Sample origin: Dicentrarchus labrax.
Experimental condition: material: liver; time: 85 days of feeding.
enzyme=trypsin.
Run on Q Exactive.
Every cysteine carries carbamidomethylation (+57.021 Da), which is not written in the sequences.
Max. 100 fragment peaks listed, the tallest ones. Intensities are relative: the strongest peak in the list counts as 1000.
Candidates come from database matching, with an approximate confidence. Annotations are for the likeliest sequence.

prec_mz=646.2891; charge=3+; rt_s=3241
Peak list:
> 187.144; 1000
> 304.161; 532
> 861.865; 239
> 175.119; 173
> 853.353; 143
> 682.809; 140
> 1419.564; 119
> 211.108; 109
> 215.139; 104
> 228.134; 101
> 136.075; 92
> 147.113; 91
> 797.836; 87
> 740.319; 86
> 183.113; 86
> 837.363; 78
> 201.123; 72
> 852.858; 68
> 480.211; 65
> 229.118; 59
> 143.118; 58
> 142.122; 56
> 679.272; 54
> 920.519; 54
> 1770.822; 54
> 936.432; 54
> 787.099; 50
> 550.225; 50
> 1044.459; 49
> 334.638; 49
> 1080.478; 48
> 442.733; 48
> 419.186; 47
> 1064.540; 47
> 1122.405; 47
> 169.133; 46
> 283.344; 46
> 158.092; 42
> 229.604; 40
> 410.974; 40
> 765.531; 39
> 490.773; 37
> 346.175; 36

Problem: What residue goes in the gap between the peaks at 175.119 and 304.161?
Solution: The match is glutamate (E): gap 129.042, residue mass 129.043.

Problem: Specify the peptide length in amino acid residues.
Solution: The peptide has 16 residues.

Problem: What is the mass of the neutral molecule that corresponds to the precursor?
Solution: (m/z − 1.00728) × 3 = 1935.845 Da.

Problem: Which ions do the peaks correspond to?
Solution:
m/z 158.092: y1-NH3+
m/z 175.119: y1+
m/z 183.113: internal LS-H2O
m/z 187.144: a2+
m/z 201.123: internal LS
m/z 215.139: b2+
m/z 304.161: y2+
m/z 419.186: y3+
m/z 550.225: y4+
m/z 679.272: y5+
m/z 682.809: y11++
m/z 740.319: y12++
m/z 797.836: y13++
m/z 852.858: y14-H2O++
m/z 853.353: y14-NH3++
m/z 861.865: y14++

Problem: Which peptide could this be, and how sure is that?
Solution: {"TIQDDERLSAEEMDER": 0.99}